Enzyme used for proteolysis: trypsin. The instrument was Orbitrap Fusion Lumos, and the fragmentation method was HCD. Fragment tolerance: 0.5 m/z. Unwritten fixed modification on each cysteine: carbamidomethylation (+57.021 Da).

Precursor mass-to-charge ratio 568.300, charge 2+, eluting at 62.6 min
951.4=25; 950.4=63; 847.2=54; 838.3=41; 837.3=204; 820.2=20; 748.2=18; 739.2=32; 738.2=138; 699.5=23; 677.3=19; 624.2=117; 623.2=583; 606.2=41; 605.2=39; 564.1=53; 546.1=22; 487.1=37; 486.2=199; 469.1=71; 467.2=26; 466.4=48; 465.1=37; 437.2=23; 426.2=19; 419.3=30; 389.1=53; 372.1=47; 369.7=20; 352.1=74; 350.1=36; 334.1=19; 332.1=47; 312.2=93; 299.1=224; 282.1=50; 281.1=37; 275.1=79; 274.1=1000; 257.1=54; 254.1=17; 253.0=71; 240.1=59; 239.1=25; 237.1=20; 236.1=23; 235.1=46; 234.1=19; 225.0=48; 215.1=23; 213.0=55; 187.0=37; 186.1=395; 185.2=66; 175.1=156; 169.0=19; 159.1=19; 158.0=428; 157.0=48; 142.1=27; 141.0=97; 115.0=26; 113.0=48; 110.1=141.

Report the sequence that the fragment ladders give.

Precursor m/z 568.300, charge 2+, neutral mass 1134.585 Da.

y ladder, starting at 19.018 for water plus a proton, read from the C-terminus:
y1 175.1: +156.1 = R
y2 274.1: +99.0 = V
y3 389.1: +115.0 = D
y4 486.2: +97.1 = P
y5 623.2: +137.0 = H
y6 738.2: +115.0 = D
y7 837.3: +99.1 = V
y8 950.4: +113.1 = L/I
Last y ion to MH+: 185.2 = a gap that may be A + N, or G + K/Q (this step gives no order)

b ladder from the N-terminus, baseline proton = 1.007:
b2 186.1: +185.1 = a gap that may be A + N, or G + K/Q (this step gives no order)
b3 299.1: +113.0 = L/I

The steps fix {185.1}LVDHPDVR, where a mass stands for residues that they leave open. L stands for leucine or isoleucine, which have the same mass.

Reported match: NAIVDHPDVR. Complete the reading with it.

NA weighs 185.080, for the gap of 185.1.
Peptide mass: 1134.578 Da (calculated).

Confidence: near certain
Fragment annotation: 274.1 y2 | 623.2 y5 | 158.0 a2 | 186.1 b2 | 299.1 b3 | 837.3 y7 | 486.2 y4 | 175.1 y1 | 110.1 immonium H | 738.2 y6 | 624.2 y5 M+1 | 312.2 y5(2+) | 469.1 y4-17 | 950.4 y8 | 257.1 y2-17 | 389.1 y3 | 282.1 b3-17 | 157.0 y1-18 | 372.1 y3-17 | 838.3 y7 M+1 | 606.2 y5-17 | 605.2 y5-18 | 487.1 y4 M+1 | 281.1 b3-18 | 739.2 y6 M+1 | 419.3 y7(2+) | 951.4 y8 M+1 | 169.0 b2-17